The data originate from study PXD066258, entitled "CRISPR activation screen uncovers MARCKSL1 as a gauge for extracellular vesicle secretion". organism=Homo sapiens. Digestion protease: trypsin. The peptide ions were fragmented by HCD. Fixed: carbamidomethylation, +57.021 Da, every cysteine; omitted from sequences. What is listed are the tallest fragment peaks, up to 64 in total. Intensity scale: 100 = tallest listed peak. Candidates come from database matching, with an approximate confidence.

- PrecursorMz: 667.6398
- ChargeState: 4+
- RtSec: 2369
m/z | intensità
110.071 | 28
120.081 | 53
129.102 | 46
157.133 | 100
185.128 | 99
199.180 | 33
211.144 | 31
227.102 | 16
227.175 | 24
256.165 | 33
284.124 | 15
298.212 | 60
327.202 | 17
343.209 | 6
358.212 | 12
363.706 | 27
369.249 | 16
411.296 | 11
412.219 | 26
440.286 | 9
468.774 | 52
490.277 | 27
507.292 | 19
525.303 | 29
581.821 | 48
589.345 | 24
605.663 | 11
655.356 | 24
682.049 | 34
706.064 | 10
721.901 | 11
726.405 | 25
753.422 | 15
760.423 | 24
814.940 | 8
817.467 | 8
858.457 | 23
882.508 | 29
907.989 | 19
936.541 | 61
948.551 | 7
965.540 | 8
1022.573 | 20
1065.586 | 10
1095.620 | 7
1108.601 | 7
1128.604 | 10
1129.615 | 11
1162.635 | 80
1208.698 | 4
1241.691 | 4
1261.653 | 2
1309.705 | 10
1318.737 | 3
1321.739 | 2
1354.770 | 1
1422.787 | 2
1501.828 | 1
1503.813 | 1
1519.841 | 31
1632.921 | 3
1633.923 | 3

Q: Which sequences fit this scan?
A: AIILAAAPGEKLPLFPEPLHVFAPR
P(correct): 0.99

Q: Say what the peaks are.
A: 343.209 -> y3, 490.277 -> y4, 589.345 -> y5, 726.405 -> y6, 363.706 -> y6(2+), 936.541 -> y8, 468.774 -> y8(2+), 1065.586 -> y9, 1162.635 -> y10, 581.821 -> y10(2+), 1309.705 -> y11, 655.356 -> y11(2+), 1422.787 -> y12, 1519.841 -> y13, 760.423 -> y13(2+), 1632.921 -> y14, 1022.573 -> y18(2+), 682.049 -> y18(3+), 185.128 -> b2, 298.212 -> b3, 411.296 -> b4, 1501.828 -> y13-H2O, 965.540 -> y17-NH3(2+), 157.133 -> a2, 199.180 -> int(II-CO), 211.144 -> int(LP), 227.102 -> int(PE), 227.175 -> int(II), 256.165 -> int(LAA), 284.124 -> int(PGE), 327.202 -> int(LAAA), 358.212 -> int(PLF), 369.249 -> int(ILAA), 412.219 -> int(PGEK), 525.303 -> int(PGEKL), 110.071 -> Imm-H, 120.081 -> Imm-F, 1633.923 -> y14 iso1

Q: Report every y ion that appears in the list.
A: y3, y4, y5, y6, y8, y9, y10, y11, y12, y13, y14 and y18.

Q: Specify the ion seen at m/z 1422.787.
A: m/z 1422.787 is labelled y12, which refers to the last 12 residues (LFPEPLHVFAPR), charge 1+.